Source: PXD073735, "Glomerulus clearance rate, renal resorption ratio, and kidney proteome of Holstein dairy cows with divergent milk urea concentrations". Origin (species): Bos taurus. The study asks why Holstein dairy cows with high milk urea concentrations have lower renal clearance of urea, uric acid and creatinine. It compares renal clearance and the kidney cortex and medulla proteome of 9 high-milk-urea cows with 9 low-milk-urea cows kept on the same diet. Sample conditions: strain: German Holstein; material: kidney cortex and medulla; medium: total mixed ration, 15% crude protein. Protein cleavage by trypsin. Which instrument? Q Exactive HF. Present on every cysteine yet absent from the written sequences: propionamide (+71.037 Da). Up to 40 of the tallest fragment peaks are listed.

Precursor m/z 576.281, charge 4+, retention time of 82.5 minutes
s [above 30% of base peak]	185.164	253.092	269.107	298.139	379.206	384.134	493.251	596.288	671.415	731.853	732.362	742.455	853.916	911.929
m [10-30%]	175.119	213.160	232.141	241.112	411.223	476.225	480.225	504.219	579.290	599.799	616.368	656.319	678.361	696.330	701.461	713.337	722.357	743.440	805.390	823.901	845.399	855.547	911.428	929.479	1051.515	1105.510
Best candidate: VIMHDPFAMRPFFGYNFGR
How sure: very high, 99%
Cleavages seen: 12 of 18; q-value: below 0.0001; Species: Bos taurus; Measured neutral mass: 2301.095 Da; Stretches of unproven order: V1-I2, M3-D5, M9-R10, P11-F13
Peak labels: y1 at 175.119 | a2 at 185.164 | b2 at 213.160 | y2 at 232.141 | internal MH-CO at 241.112 | internal HD at 253.092 | internal MH at 269.107 | y3 at 379.206 | internal MHD at 384.134 | y4-NH3 at 476.225 | y4 at 493.251 | b5 at 596.288 | b10 2+ at 599.799 | y5 at 656.319 | y11 2+ at 696.330 | y6 at 713.337 | y12 2+ at 731.853 | y13 2+ at 805.390 | b14 2+ at 823.901 | y14-NH3 2+ at 845.399 | y14 2+ at 853.916 | b8 at 911.428